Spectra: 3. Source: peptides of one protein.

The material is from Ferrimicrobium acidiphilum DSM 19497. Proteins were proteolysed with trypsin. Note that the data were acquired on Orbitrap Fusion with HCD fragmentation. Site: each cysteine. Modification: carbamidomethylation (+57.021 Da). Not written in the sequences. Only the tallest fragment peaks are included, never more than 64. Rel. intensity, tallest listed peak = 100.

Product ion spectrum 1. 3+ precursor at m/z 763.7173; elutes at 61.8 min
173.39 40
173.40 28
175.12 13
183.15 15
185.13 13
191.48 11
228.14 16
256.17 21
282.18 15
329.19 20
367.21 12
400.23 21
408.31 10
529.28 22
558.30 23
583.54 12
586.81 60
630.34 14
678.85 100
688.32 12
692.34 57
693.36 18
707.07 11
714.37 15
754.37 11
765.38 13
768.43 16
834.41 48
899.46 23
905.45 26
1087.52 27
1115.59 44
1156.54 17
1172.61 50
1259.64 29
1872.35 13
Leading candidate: AIAVGADAVMMGSPLAAAYEAPGR (0.99)
Marked peaks:
175.12: y1
185.13: b2
228.14: internal AVG
256.17: b3
282.18: internal PLA
329.19: y3
400.23: y4
529.28: y5
558.30: y11++
692.34: y6
768.43: b9
834.41: y8
899.46: b10
905.45: y9
1087.52: b12
1115.59: y11
1156.54: b13-H2O
1259.64: y13

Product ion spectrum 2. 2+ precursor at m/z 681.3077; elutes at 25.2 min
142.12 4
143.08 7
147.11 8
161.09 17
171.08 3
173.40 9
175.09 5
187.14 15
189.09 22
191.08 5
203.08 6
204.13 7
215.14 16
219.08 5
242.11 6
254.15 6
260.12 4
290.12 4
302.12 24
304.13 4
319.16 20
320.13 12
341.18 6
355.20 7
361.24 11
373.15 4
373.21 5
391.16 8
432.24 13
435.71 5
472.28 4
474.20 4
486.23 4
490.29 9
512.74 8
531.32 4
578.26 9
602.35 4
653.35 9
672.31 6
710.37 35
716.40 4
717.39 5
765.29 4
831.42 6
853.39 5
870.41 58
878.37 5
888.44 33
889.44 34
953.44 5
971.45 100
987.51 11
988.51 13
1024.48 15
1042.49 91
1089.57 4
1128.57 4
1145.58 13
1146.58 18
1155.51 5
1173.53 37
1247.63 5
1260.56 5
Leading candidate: TSMATCGYETIK (0.99)
Marked peaks:
147.11: y1
161.09: a2
171.08: b2-H2O
175.09: internal MA-CO
187.14: internal TI-CO
189.09: b2
191.08: internal SM-CO
203.08: internal MA
215.14: internal TI
219.08: internal SM
290.12: internal SMA
302.12: b3-H2O
304.13: internal MAT
320.13: b3
361.24: y3
373.15: b4-H2O
391.16: b4
435.71: y7++
472.28: y4-H2O
474.20: b5-H2O
486.23: y8++
490.29: y4
512.74: y9-H2O++
578.26: y10-H2O++
653.35: y5
672.31: precursor-H2O++
710.37: y6
853.39: y7-NH3
870.41: y7
953.44: y8-H2O
971.45: y8
1024.48: y9-H2O
1042.49: y9
1155.51: y10-H2O
1173.53: y10
1260.56: y11

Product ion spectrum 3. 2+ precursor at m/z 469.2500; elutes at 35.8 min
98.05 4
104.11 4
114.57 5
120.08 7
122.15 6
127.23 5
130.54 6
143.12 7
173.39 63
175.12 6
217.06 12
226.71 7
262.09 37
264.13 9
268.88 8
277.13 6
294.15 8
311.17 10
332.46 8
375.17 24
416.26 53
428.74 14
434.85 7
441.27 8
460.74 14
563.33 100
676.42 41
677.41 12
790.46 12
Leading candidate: M[Oxidation]NLFGALR (0.99)
Marked peaks:
120.08: imm. F
175.12: y1
262.09: b2
311.17: b3-CH4SO
375.17: b3
416.26: y4
460.74: precursor-NH3++
563.33: y5
676.42: y6
790.46: y7

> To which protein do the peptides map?
Putative oxidoreductase (FEAC_05060, A0A0D8FWX2).

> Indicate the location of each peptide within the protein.
AIAVGADAVMMGSPLAAAYEAPGR (273-296), MNLFGALR (338-345), TSMATCGYETIK (346-357).

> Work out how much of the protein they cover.
covered=44; length=387 residues; coverage=11%